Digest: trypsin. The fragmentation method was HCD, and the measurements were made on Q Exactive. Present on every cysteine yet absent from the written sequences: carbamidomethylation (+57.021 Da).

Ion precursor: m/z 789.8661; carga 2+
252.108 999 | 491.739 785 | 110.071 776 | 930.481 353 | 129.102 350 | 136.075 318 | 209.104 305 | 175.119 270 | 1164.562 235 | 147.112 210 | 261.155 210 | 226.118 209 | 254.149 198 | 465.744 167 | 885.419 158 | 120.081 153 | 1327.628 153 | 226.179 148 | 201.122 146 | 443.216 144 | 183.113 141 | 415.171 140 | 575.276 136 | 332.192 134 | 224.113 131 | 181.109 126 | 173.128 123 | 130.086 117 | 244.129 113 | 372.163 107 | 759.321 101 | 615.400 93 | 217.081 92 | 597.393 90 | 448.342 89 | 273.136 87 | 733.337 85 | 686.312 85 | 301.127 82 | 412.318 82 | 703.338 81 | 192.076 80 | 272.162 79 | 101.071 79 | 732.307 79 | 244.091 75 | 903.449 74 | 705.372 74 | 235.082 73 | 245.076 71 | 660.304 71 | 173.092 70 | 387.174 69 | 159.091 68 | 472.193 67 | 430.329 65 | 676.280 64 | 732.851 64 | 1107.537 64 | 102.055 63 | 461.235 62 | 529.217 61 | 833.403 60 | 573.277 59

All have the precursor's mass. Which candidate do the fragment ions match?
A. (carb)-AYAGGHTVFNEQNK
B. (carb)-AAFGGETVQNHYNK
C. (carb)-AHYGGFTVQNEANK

The answer is C. Looking at matched b and y ions, we get 3 for A, 3 for B and 16 for C.

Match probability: 0.90
Identified fragments: 101.07 imm Q; 102.06 imm E; 110.07 imm H; 120.08 imm F; 129.10 y1-H2O; 130.09 y1-NH3; 136.08 imm Y; 147.11 y1; 173.13 int. TV-CO; 183.11 int. TV-H2O; 201.12 int. TV; 224.11 a2; 244.09 int. NE; 244.13 y2-NH3; 252.11 b2; 261.16 y2; 273.14 int. HY-CO; 301.13 int. HY; 332.19 y3; 387.17 a3; 415.17 b3; 461.24 y4; 472.19 b4; 529.22 b5; 575.28 y5; 676.28 b6; 686.31 y6-NH3; 703.34 y6; 732.85 y13^2; 759.32 b7-H2O; 903.45 y8; 1107.54 y10; 1164.56 y11; 1327.63 y12